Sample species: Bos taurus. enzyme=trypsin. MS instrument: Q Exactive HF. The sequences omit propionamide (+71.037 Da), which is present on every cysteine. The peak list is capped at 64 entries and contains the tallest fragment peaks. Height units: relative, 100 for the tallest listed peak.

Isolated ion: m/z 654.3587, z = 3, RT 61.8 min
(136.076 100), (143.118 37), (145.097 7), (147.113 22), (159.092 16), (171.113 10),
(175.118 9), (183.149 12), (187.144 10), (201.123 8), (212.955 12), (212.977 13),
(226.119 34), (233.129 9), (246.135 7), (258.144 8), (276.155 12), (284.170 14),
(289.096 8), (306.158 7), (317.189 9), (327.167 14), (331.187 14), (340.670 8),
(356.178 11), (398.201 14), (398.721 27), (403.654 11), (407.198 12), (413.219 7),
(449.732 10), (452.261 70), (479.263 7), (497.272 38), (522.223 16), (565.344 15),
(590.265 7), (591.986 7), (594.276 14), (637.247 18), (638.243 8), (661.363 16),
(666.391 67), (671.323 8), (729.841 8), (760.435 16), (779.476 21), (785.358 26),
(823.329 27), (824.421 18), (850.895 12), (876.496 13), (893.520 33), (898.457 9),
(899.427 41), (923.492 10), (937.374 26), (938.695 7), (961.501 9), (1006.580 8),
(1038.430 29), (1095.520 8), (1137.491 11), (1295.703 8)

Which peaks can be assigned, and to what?
143.118 -> a2 | 147.113 -> y1 | 171.113 -> b2 | 284.170 -> y2 | 327.167 -> internal PQT | 398.201 -> internal PQTA | 452.261 -> y4 | 479.263 -> b5-H2O | 497.272 -> b5 | 565.344 -> y5 | 666.391 -> y6 | 779.476 -> y7 | 876.496 -> y8-NH3 | 893.520 -> y8

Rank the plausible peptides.
GLPQTAVCNLNITLPAHK
Estimated confidence: 0.99
Not ruled out: -
Likely co-fragmented peptide: YPIEHGIITNWDDMEK, 3+, precursor 654.31. Ions: 276.155 -> y2 | 407.198 -> y3 | 522.223 -> y4 | 637.247 -> y5 | 823.329 -> y6 | 923.492 -> b8 | 937.374 -> y7